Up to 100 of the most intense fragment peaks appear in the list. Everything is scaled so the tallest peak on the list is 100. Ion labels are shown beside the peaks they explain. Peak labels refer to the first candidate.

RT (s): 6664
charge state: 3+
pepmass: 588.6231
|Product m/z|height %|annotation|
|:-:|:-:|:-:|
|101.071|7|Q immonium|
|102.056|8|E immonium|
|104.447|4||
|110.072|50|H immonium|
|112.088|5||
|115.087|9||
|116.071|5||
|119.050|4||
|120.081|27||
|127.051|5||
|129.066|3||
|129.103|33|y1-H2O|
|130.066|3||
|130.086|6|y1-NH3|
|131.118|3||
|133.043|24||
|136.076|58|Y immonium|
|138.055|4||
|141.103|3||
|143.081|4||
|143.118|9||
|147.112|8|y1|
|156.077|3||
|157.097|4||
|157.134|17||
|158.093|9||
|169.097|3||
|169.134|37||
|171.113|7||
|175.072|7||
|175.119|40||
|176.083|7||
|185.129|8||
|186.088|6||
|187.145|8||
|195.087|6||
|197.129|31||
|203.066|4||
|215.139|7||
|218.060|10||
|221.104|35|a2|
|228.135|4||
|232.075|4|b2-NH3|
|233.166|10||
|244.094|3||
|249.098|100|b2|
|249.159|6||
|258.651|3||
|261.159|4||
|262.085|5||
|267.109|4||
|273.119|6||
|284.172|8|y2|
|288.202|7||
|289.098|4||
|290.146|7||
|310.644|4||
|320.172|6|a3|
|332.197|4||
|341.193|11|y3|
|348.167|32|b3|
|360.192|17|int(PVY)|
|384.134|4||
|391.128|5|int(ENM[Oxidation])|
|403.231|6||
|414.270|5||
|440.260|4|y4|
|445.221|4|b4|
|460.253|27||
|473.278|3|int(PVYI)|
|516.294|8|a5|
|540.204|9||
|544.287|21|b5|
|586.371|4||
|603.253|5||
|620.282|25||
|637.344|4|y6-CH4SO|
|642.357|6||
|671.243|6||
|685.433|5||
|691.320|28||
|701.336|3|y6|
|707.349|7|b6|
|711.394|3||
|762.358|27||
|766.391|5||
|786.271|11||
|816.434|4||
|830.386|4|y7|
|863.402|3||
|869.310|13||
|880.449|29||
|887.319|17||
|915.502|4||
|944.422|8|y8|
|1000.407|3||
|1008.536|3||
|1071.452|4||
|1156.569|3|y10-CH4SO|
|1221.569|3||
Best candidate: [Gln->pyro-Glu]-QHVPVYINENM[Oxidation]VGHK
Chance of being right: 99%
Next best: none
Modified residues: cyclisation to pyroglutamate on the N-terminus and oxidation on M11; Formula: C78H118N22O23S; Explained intensity: 41%; Cleavages seen: 12 of 14; Source protein: Small ribosomal subunit protein uS19 (rpsS, Q7WRC1); Residues: 56-70; Species: Bordetella bronchiseptica; Residues whose order the peaks leave open: Q1-H2, N10-M11
Probable co-eluting peptide: DSAEHMDTIAAC[Carbamidomethyl]GIDR/3 at m/z 587.92, with 175.119 [y1], 203.066 [b2], 290.146 [y2], 403.231 [y3], 460.253 [y4], 540.204 [b5], 620.282 [y5], 671.243 [b6], 691.320 [y6], 762.358 [y7], 786.271 [b7], 887.319 [b8], 1000.407 [b9]

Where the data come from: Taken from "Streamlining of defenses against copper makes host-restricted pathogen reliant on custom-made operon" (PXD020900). Derived from Bordetella bronchiseptica. Recorded for this sample: material: cells; medium: Stainer-Scholte medium. Proteolytic enzyme: trypsin. Instrument = Q Exactive.